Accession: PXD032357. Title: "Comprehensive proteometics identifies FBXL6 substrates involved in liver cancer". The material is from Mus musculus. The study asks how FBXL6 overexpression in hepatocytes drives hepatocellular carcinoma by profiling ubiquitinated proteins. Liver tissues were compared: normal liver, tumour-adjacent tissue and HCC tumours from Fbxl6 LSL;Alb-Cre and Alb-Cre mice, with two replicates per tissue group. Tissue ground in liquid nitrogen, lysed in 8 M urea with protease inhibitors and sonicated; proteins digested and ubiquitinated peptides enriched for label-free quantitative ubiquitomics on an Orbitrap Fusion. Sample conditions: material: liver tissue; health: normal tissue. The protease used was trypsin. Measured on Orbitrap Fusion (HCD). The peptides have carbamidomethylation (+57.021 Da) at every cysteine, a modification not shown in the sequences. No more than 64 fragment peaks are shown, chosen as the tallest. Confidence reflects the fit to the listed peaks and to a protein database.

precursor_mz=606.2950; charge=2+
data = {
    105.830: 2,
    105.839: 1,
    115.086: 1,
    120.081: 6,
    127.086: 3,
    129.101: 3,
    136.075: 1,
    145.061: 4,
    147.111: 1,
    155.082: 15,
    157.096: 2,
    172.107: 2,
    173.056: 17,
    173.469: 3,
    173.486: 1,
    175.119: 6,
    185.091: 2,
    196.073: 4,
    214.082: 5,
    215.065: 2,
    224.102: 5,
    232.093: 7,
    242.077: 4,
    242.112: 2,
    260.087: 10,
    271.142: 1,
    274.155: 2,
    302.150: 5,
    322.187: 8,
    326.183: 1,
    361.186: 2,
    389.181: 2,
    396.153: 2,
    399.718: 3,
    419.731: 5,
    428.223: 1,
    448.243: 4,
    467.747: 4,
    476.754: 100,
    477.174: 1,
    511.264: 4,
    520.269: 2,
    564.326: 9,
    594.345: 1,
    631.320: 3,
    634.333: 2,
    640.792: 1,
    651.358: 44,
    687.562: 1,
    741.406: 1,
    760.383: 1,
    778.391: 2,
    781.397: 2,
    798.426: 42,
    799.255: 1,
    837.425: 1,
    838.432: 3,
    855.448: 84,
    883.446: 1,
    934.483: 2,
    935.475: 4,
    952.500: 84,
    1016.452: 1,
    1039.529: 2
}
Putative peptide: DGSPGFSK[GG]FR (0.99)
Mods: a diglycine remnant of ubiquitin on K8 | Chemical formula: C53H78N16O17 | Mass error: +1.9 ppm | Matched intensity: 90% | Backbone bonds with an ion: 8 of 9 | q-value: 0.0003 | Species: Mus musculus
Matched peaks:
| m/z | ion |
|---|---|
| 476.754 | y7 2+ |
| 952.500 | y7 |
| 855.448 | y6 |
| 651.358 | y4 |
| 798.426 | y5 |
| 173.056 | b2 |
| 155.082 | internal PG |
| 260.087 | b3 |
| 564.326 | y3 |
| 322.187 | y2 |
| 232.093 | a3 |
| 175.119 | y1 |
| 120.081 | immonium F |
| 224.102 | internal GSP-H2O |
| 302.150 | internal PGF |
| 145.061 | a2 |
| 511.264 | y8-H2O 2+ |
| 242.077 | b3-H2O |
| 935.475 | y7-NH3 |
| 467.747 | y7-H2O 2+ |
| 631.320 | internal PGFSK[GG] |
| 127.086 | internal PG-CO |
| 399.718 | y5 2+ |
| 520.269 | y8 2+ |
| 1039.529 | y8 |
| 389.181 | internal SPGF |
| 185.091 | internal SP |
| 242.112 | internal GSP |
| 781.397 | y5-NH3 |
| 157.096 | internal SP-CO |
| 778.391 | internal PGFSK[GG]F |
| 934.483 | y7-H2O |
| 396.153 | b5-H2O |
| 634.333 | y4-NH3 |
| 428.223 | y6 2+ |